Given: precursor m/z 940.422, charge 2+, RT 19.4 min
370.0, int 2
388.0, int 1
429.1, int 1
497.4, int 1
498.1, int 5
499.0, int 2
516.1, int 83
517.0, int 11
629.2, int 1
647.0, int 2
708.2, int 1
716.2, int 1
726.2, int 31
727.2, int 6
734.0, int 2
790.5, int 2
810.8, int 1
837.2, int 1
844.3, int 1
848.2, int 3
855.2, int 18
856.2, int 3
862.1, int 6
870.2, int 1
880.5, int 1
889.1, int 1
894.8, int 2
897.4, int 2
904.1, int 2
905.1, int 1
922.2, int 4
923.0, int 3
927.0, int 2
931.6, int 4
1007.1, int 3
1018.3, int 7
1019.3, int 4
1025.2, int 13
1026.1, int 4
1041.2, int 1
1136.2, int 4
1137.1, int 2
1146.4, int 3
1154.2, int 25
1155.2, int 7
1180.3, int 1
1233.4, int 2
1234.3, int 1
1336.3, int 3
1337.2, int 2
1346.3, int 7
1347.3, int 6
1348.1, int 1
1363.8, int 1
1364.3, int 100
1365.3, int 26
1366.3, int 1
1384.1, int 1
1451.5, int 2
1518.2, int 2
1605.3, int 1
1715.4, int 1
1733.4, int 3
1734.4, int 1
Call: AIDEDCSQYEPIPGSQK
Probability: 0.99
Mods: none | Monoisotopic mass: 1878.8306 Da | Matched intensity: 85% | Backbone bonds with an ion: 9 of 16 | Organism: Homo sapiens
Explained peaks:
ion	m/z
b(12)	1364.3
y(5)	516.1
y(7)	726.2
b(12) iso1	1365.3
b(10)	1154.2
y(8)	855.2
b(9)	1025.2
y(5) iso1	517.0
y(9)	1018.3
b(12)-H2O	1346.3
b(10) iso1	1155.2
b(8)	862.1
y(7) iso1	727.2
y(5)-H2O	498.1
y(9) iso1	1019.3
b(9) iso1	1026.1
b(10)-H2O	1136.2
y(8) iso1	856.2
y(15)^2	848.2
b(16)	1733.4
b(9)-H2O	1007.1
y(10)	1146.4
b(6)	647.0
y(11)	1233.4
y(14)^2	790.5
b(16) iso1	1734.4

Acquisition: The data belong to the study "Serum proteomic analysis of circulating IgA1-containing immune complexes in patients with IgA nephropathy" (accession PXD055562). The sample material stems from Homo sapiens. Digestion protease: trypsin. Data were collected on LTQ Orbitrap Velos. Fragments were measured at unit resolution, so match them within 0.5 m/z.